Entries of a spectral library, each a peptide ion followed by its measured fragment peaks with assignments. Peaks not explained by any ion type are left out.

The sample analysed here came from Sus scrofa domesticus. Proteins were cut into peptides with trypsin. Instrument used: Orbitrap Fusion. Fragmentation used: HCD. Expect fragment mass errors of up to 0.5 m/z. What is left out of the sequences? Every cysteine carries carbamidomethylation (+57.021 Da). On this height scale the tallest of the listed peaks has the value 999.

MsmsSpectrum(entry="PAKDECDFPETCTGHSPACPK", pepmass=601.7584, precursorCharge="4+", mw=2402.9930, ions={120.20: (242, "immonium F"), 129.15: (999, "y1-H2O"), 141.11: (175, "a2"), 147.13: (184, "y1"), 226.14: (242, "y2-H2O"), 244.11: (848, "y2"), 297.21: (159, "b3"), 387.18: (182, "y3-NH3"), 404.17: (163, "y3"), 412.29: (153, "b4"), 475.27: (239, "y4"), 481.37: (321, "y13+++"), 572.35: (562, "y5"), 608.34: (367, "y11++"), 659.31: (327, "y6"), 673.00: (148, "y12++"), 701.32: (156, "b6"), 703.60: (167, "y18+++"), 721.52: (926, "y13++"), 816.34: (391, "b7"), 853.48: (160, "y8"), 954.44: (148, "y9")})
Assignment confidence: 0.99